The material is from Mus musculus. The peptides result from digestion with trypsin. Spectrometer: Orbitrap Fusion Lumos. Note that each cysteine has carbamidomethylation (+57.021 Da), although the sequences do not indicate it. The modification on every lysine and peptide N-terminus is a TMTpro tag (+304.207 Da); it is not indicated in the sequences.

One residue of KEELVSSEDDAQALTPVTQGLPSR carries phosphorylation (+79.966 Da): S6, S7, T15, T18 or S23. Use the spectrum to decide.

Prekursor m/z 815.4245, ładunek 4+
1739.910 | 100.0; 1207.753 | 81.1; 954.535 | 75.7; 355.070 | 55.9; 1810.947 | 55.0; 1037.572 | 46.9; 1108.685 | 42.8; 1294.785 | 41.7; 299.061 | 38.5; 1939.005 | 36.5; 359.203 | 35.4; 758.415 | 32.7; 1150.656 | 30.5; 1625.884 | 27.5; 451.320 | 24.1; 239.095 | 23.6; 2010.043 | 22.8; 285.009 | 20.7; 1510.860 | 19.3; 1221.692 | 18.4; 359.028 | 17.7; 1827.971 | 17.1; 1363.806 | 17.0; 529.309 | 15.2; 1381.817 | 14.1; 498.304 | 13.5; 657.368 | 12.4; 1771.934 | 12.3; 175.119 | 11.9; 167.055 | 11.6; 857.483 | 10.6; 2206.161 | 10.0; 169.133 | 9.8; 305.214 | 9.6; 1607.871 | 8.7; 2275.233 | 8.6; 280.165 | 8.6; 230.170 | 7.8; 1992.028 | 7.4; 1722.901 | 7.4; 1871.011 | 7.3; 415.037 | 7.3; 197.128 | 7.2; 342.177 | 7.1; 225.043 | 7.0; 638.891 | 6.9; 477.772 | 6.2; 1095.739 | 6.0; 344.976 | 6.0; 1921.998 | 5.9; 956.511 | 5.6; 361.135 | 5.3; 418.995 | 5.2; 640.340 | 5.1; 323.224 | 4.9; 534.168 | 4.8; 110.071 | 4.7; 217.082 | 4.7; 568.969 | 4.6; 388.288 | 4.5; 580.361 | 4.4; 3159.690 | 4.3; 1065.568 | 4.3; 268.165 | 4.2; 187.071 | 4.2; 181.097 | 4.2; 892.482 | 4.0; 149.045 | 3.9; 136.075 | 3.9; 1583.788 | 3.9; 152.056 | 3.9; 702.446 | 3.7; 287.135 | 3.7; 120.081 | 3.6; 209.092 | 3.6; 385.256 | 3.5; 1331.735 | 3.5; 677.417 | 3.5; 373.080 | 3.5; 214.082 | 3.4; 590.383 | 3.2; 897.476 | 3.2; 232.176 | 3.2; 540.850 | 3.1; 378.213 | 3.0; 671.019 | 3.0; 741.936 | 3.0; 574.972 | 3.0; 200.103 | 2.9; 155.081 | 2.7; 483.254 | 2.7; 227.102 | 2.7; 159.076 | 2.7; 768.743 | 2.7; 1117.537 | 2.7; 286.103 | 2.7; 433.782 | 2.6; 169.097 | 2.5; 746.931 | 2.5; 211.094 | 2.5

Position of the modification: T15. Written out: KEELVSSEDDAQALT(ph)PVTQGLPSR. Judged by y7 at 758.415, y8 at 857.483 and y9 at 954.535, the fit is to T15 and not to T18. For b7 at 1381.817, b8 at 1510.860 and b9 at 1625.884, T15 gives a match and placement on S7 gives none. Looking at y3 at 359.203, y7 at 758.415 and y9 at 954.535, the match is with T15, not with S23.

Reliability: very strong
Peak identities: {"159.076": "int(DA-CO)", "169.133": "int(PV-CO)", "175.119": "y1", "187.071": "int(DA)", "197.128": "int(PV)", "200.103": "int(AQ)", "217.082": "int(SE)", "268.165": "int(GLP)", "287.135": "int(TQG)", "305.214": "tag ion", "342.177": "y3-NH3", "359.203": "y3", "433.782": "b2^2", "477.772": "y9^2", "483.254": "int(PVTQG)", "498.304": "b3^2", "529.309": "y5", "638.891": "b6-H2O^2", "640.340": "y6-NH3", "657.368": "y6", "746.931": "b8-H2O^2", "758.415": "y7", "857.483": "y8", "897.476": "b11-H2O^2", "954.535": "y9", "1037.572": "y10-H3PO4", "1108.685": "b4", "1117.537": "y10-H2O", "1150.656": "y11-H3PO4", "1207.753": "b5", "1221.692": "y12-H3PO4", "1294.785": "b6", "1363.806": "b7-H2O", "1381.817": "b7", "1510.860": "b8", "1607.871": "b9-H2O", "1625.884": "b9", "1722.901": "b10-H2O", "1921.998": "b12-H2O"}